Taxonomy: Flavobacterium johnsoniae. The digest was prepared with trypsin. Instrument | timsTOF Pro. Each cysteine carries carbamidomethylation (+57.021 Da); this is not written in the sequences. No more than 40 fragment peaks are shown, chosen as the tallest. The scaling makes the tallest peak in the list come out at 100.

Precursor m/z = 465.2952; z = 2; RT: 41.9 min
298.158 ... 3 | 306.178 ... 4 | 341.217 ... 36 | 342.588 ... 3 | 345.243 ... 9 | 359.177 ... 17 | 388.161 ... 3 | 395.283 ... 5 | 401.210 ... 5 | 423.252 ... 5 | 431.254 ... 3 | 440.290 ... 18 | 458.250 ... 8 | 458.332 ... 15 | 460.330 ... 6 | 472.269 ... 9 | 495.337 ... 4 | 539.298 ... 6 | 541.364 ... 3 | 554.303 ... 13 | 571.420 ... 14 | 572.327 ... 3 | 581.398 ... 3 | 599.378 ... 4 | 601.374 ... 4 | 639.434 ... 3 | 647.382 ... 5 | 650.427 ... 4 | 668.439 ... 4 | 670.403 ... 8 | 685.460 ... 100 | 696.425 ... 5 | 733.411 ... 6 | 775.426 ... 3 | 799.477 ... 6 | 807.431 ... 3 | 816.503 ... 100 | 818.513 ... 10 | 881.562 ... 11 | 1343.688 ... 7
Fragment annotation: 345.243 -> y3 +VVK; 458.332 -> y4 +L; 571.420 -> y5 +L; 685.460 -> y6 +N; 816.503 -> y7 +M; 359.177 -> b3 +LMN; 668.439 -> y6-NH3; 799.477 -> y7-NH3; 341.217 -> int NLL; 440.290 -> int NLLV
Potential peptides:
#1 LMNLLVVK (confidence 99%)
Mods: none; Precursor error: -2.3 ppm; Explained intensity: 67%; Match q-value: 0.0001; Source protein: Ligand-binding SRPBCC domain-containing protein (SAMN05444388_10342, A0A1M7E1F1); Residues: 126-133; Organism: Flavobacterium johnsoniae